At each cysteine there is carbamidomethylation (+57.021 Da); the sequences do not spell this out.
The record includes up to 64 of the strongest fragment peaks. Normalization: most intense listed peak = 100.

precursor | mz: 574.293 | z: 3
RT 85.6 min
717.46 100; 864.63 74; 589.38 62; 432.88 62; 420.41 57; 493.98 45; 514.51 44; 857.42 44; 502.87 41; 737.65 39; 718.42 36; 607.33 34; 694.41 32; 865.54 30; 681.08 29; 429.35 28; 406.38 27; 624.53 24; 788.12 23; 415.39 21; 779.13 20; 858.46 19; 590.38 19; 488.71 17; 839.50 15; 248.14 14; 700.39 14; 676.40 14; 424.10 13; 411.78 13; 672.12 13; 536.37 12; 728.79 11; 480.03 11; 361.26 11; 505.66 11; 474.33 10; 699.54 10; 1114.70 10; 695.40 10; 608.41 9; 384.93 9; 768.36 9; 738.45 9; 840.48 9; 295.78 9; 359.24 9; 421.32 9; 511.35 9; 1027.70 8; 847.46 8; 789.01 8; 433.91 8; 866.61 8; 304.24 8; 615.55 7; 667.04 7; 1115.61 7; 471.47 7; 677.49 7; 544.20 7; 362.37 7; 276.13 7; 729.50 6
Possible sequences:
1) NGHQVASYFQDLLTK: 99%
Modified residues: none
Calculated monoisotopic mass: 1719.8580 Da
Intensity explained: 78%
Bond coverage: 9 of 14
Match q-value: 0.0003
From protein: Protein p97 cilium adhesin (P97, Q601L9)
Order not shown by the fragments: N1-A6
Annotation: {"248.14": "y2", "361.26": "y3", "474.33": "y4", "589.38": "y5", "717.46": "y6", "359.24": "y6++", "864.63": "y7", "432.88": "y7++", "1027.70": "y8", "514.51": "y8++", "1114.70": "y9", "607.33": "b6", "304.24": "b6++", "694.41": "b7", "857.42": "b8", "429.35": "b8++", "502.87": "b9++", "624.53": "b11++", "681.08": "b12++", "737.65": "b13++", "788.12": "b14++", "700.39": "y6-NH3", "847.46": "y7-NH3", "676.40": "b7-H2O", "420.41": "b8-H2O++", "493.98": "b9-H2O++", "615.55": "b11-H2O++", "779.13": "b14-H2O++", "536.37": "b5 or y14+++", "590.38": "y5 isotope", "608.41": "b6 isotope", "677.49": "b7-H2O isotope", "695.40": "b7 isotope", "718.42": "y6 isotope", "858.46": "b8 isotope", "865.54": "y7 isotope", "1115.61": "y9 isotope"}

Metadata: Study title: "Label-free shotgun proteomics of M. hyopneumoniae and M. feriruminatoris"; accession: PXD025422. The study covers Mesomycoplasma hyopneumoniae 232 and Mycoplasma feriruminatoris. Digestion enzyme: trypsin. The measurements used LTQ Orbitrap Velos as the mass spectrometer and CID for fragmentation. Fragment tolerance: 0.5 m/z.